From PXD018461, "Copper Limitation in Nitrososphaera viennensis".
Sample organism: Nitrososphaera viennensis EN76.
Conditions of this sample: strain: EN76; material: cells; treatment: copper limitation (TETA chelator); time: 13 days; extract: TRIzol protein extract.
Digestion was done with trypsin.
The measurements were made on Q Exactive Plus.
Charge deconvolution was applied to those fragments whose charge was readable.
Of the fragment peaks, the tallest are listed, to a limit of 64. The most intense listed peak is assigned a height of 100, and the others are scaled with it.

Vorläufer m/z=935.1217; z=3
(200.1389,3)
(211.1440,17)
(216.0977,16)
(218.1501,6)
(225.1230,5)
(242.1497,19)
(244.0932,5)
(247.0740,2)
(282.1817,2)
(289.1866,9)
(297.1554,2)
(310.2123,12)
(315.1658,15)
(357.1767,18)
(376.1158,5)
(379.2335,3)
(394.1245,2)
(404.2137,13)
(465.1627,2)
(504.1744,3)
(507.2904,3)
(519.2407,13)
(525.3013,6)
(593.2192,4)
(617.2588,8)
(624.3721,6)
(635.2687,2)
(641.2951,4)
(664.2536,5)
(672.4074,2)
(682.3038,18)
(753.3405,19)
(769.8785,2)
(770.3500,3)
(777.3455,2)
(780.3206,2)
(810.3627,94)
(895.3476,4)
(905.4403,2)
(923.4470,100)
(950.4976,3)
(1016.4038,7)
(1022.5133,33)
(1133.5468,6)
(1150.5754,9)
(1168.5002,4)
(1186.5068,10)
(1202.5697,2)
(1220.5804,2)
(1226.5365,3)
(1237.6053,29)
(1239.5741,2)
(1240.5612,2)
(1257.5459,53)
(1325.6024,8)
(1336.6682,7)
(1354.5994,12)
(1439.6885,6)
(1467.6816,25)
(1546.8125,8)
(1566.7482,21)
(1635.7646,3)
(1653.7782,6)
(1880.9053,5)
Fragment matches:
mz,ion
218.1501,y2
289.1866,y3
404.2137,y4
519.2407,y5
682.3038,y6
753.3405,y7
810.3627,y8
923.4470,y9
1022.5133,y10
1150.5754,y11
1237.6053,y12
1336.6682,y13
1546.8125,y15
242.1497,b2
357.1767,b3
617.2588,b5
780.3206,b6
895.3476,b7
1186.5068,b9
1257.5459,b10
1354.5994,b11
1467.6816,b12
1566.7482,b13
1653.7782,b14
1880.9053,b16
200.1389,y2-H2O
905.4403,y9-H2O
1133.5468,y11-NH3
1220.5804,y12-NH3
225.1230,b2-NH3
1168.5002,b9-H2O
1635.7646,b14-H2O
1439.6885,a12
211.1440,PL internal
216.0977,SQ internal
244.0932,QD internal
247.0740,DM internal
282.1817,APL internal
297.1554,VSQ-H2O internal
310.2123,PLV internal
315.1658,VSQ internal
376.1158,DME internal
394.1245,YDD internal
465.1627,AYDD internal
504.1744,QDME internal
525.3013,PLVSQ internal
624.3721,PLVSQV internal
Proposed sequence: LQDMEYDKYAPLVSQVIGAYDDAAK (very high, 99%)
Modifications: none; Elemental formula: C125H191N29O42S; Calculated monoisotopic mass: 2802.3422 Da; Mass error: +0.4 ppm; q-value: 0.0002; Source protein: Uncharacterized protein (NVIE_012190, A0A060HQL6); Position in protein: 154-178; Species: Nitrososphaera viennensis; Precursor neutral mass: 2802.343 Da; Residues whose order the peaks leave open: L1-Q2, M4-E5, K8-Y9, A24-K25